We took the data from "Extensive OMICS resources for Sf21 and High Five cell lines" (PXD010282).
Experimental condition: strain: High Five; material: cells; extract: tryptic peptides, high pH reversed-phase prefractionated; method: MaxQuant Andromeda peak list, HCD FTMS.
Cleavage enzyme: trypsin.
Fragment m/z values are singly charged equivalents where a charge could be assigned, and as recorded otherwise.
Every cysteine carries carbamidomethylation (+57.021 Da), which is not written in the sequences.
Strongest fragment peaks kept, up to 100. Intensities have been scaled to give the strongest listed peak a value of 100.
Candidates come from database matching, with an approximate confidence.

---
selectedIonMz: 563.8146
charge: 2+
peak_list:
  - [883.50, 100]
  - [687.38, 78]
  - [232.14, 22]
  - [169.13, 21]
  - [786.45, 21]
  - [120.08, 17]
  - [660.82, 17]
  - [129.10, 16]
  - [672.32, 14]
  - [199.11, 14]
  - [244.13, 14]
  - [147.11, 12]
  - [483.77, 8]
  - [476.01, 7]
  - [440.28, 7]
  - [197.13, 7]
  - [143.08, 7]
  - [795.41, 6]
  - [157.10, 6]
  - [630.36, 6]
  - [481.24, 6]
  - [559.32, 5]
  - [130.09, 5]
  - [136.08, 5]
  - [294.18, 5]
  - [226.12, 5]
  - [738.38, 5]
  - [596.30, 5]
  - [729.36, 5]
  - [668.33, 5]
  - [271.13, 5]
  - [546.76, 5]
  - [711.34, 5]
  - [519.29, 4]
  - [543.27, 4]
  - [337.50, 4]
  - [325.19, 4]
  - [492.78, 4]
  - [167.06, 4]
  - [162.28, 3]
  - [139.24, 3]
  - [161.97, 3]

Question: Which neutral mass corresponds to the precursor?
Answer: 1125.615 Da, the result of (m/z minus 1.00728) times 2.

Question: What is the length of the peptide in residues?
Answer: 12 residues long.

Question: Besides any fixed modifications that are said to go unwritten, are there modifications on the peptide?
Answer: No, none.

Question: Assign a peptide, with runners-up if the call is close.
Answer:
1. AATPVGALVDGR (0.99)

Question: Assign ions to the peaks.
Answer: internal VG-CO at 129.10; b2+ at 143.08; internal VG at 157.10; internal PV-CO at 169.13; internal PV at 197.13; internal TP at 199.11; b3-H2O+ at 226.12; y2+ at 232.14; b3+ at 244.13; internal PVGA at 325.19; y10-H2O++ at 483.77; y10++ at 492.78; y11-H2O++ at 519.29; y5+ at 559.32; y6+ at 630.36; y7+ at 687.38; y8+ at 786.45; y9+ at 883.50

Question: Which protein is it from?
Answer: Phospholipase (LOC113507031, A0A7E5WZR9, Trichoplusia ni), residues 469 to 480.

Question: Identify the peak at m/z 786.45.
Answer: The ion at m/z 786.45 is y8+, corresponding to the last 8 residues (VGALVDGR), charge 1+.

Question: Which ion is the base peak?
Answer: That's y9+ at m/z 883.50, in other words the last 9 residues (PVGALVDGR), charge 1+.